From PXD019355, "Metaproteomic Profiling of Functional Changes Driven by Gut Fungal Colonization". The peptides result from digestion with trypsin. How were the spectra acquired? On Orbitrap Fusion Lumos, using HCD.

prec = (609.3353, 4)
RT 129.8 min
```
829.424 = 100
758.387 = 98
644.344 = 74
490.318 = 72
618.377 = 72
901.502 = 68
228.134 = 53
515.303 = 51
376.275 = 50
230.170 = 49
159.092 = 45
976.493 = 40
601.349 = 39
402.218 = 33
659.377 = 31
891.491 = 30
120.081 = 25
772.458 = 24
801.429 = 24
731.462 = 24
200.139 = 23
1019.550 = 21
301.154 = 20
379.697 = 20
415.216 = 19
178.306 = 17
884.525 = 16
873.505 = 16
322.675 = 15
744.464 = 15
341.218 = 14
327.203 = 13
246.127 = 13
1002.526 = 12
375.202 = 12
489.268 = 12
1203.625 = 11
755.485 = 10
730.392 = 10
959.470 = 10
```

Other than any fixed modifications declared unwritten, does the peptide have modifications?
Yes, the peptide has a TMT 6/10/11-plex tag on the N-terminus, carbamidomethylation on C13 and a TMT 6/10/11-plex tag on K17.

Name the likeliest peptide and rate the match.
[TMT6plex]-GDLENAFLNLVQC[Carbamidomethyl]IQNK[TMT6plex]
Posterior probability: 99%

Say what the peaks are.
{"immonium F": 120.081, "int(LN-CO)": 200.139, "int(LN)": 228.134, "intact tag": 230.170, "int(NLV)": 327.203, "int(LNL)": 341.218, "int(FLN)": 375.202, "y1": 376.275, "b2": 402.218, "y2": 490.318, "b3": 515.303, "y3-NH3": 601.349, "y3": 618.377, "b4": 644.344, "a5": 730.392, "y4": 731.462, "b5": 758.387, "a6": 801.429, "b6": 829.424, "y5": 891.491, "b7-NH3": 959.470, "b7": 976.493, "y6-NH3": 1002.526, "y6": 1019.550, "b9": 1203.625}

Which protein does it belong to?
Annexin A2 (Anxa2, P07356), residues 250 to 266.

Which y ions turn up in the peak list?
y1, y2, y3, y4, y5 and y6.

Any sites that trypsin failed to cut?
Zero missed sites.

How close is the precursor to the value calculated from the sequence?
The m/z should be 609.3346 in theory, so the error is +1.2 ppm.